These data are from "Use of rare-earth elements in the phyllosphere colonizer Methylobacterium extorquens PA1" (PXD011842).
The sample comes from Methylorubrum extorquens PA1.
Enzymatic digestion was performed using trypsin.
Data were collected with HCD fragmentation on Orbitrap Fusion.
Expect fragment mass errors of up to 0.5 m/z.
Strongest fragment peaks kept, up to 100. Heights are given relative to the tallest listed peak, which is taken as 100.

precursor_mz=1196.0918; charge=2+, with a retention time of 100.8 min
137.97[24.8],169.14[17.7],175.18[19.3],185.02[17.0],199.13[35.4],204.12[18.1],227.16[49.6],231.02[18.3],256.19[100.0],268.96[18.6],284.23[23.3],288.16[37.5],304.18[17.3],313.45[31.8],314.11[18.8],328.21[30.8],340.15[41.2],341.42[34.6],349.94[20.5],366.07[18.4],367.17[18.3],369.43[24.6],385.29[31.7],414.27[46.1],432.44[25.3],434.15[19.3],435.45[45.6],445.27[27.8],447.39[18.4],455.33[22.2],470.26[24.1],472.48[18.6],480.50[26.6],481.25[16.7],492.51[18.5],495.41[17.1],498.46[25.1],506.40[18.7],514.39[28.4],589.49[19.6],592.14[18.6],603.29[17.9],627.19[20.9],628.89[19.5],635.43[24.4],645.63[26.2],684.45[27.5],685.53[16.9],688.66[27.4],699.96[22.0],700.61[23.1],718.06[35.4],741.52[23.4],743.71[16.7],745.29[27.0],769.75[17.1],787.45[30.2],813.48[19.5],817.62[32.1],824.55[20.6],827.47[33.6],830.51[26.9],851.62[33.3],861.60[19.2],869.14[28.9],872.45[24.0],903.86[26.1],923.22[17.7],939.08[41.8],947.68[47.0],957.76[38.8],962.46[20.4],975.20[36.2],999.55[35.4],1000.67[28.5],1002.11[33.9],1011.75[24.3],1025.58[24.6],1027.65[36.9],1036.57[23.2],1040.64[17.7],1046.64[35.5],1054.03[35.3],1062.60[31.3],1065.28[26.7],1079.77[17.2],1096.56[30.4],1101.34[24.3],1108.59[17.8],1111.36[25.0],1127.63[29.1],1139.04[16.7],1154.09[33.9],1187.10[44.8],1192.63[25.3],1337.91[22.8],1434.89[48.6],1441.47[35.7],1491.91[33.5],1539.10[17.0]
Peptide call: AALIEGEESGPPELFDTEAFLR 99%
PTMs: none | Calculated monoisotopic mass: 2390.1642 Da | Precursor mass error: +2.0 ppm | Matched intensity: 28% | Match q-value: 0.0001 | Species: Methylorubrum extorquens | Observed mass: 2390.169 Da | Residues whose order the peaks leave open: A1-L3, G6-E7, P12-F15, D16-T17
Peak annotations:
  256.19 b3
  1434.89 y12
  947.68 y17++
  435.45 y3
  1187.10 prec-H2O++
  957.76 b10
  288.16 y2
  718.06 y12++
  341.42 a4
  1491.91 y13
  851.62 y7
  684.45 b7
  480.50 b5-H2O
  498.46 b5
  369.43 b4
  635.43 y5
  872.45 a9
  1036.57 b11-H2O
  1337.91 y11
  813.48 b8
  175.18 y1
  506.40 y4